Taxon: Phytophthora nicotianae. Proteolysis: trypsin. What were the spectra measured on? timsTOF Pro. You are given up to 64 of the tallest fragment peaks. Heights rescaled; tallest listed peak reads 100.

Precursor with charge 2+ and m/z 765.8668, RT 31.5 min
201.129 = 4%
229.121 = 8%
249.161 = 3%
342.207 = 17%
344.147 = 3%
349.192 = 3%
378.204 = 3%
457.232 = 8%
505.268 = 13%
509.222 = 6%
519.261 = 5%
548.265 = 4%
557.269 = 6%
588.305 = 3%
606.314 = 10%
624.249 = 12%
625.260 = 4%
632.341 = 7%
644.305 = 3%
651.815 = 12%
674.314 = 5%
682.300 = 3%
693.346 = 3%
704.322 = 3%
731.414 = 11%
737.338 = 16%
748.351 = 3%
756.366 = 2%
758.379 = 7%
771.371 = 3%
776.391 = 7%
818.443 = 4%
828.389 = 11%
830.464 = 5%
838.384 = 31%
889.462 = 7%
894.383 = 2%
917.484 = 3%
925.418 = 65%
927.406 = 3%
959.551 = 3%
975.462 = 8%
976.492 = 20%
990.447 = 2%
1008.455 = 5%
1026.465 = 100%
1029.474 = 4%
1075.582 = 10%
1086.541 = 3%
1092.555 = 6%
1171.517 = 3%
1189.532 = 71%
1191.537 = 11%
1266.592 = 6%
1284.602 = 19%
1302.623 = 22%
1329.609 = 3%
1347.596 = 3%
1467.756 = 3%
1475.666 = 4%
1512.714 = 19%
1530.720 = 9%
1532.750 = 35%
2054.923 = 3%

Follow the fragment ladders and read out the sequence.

A precursor at m/z 765.8668 with charge 2+ means a neutral mass of 1529.719 Da.

Series: y; read from: C-terminus; start: water plus a proton (19.018):
y 349.192: +330.174 = an unresolved gap
y 509.222: +160.030 = C(+57.02)
y 624.249: +115.027 = D
y 737.338: +113.089 = L/I
y 838.384: +101.046 = T
y 925.418: +87.034 = S
y 1026.465: +101.047 = T
y 1189.532: +163.067 = Y
y 1302.623: +113.091 = L/I
Interval from the last y ion to the full peptide (MH+): 228.10 = possibly D + L/I, or E + V, or M + P, or N + N

b series, N-terminal residue first, counted from a proton (1.007):
b2 229.121: +228.114 = possibly D + L/I, or E + V
b3 342.207: +113.086 = L/I
b4 505.268: +163.061 = Y
b5 606.314: +101.046 = T
b6 693.346: +87.032 = S

These singly charged ions give only part of the sequence: [228.114]LYTSTLDC[Carbamidomethyl][330.174]. Leu and Ile weigh the same, so both are written L.

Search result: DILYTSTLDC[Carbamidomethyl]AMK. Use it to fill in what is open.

- DI: calculated 228.111, observed 228.114
- AMK: calculated 330.173, observed 330.174
Total: 1529.711 Da calculated, 1529.719 Da from the precursor.

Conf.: very strong, 99%
Fragment matches:
349.192	y3
509.222	y4
624.249	y5
737.338	y6
838.384	y7
925.418	y8
1026.465	y9
1189.532	y10
1302.623	y11
651.815	y11^2
229.121	b2
342.207	b3
505.268	b4
606.314	b5
693.346	b6
1008.455	y9-H2O
1171.517	y10-H2O
1284.602	y11-H2O
588.305	b5-H2O
776.391	b7-H2O
889.462	b8-H2O
1530.720	p
378.204	int. LYT
Apparently also in the isolation window: AIDQEFGSFENFK [z=2] - y6 771.371, y7 828.389, y8 975.462, y11 1347.596